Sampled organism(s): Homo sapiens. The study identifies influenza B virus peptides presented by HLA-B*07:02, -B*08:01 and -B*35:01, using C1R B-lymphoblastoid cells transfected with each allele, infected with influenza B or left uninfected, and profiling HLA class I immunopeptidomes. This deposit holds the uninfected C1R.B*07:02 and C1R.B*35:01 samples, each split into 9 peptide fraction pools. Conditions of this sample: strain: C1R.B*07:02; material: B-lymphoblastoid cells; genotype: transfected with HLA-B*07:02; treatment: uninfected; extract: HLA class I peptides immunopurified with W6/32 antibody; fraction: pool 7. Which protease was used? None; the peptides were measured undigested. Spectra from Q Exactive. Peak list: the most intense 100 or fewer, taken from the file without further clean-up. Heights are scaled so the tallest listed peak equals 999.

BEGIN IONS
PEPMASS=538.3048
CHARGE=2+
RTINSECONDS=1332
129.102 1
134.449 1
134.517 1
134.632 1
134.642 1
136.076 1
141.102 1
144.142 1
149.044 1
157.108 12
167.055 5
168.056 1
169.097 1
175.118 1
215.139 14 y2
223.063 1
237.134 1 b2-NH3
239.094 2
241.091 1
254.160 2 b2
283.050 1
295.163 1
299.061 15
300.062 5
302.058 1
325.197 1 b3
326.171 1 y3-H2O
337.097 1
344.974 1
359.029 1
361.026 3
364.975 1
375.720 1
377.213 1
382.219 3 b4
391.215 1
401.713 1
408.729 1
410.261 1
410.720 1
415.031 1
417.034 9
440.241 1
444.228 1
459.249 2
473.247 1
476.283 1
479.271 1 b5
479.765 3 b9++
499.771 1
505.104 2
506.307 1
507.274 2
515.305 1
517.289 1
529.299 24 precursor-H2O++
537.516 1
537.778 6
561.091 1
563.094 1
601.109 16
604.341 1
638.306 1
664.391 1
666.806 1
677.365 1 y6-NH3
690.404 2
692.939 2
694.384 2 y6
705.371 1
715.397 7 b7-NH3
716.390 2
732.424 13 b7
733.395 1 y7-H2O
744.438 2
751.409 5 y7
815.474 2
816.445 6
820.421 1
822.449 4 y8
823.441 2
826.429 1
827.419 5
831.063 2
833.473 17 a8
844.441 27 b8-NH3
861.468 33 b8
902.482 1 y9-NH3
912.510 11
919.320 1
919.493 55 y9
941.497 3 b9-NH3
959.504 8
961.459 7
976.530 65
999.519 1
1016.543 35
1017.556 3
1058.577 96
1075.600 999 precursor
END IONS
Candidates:
  RPAGPPREPV [0.90]
Calculated monoisotopic mass: 1074.5934 Da | Mass error: +1.5 ppm | Matched intensity: 76% | Bond coverage: 8 of 9 | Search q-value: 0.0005 | Protein's organism: Homo sapiens | Stretches of unproven order: P6-R7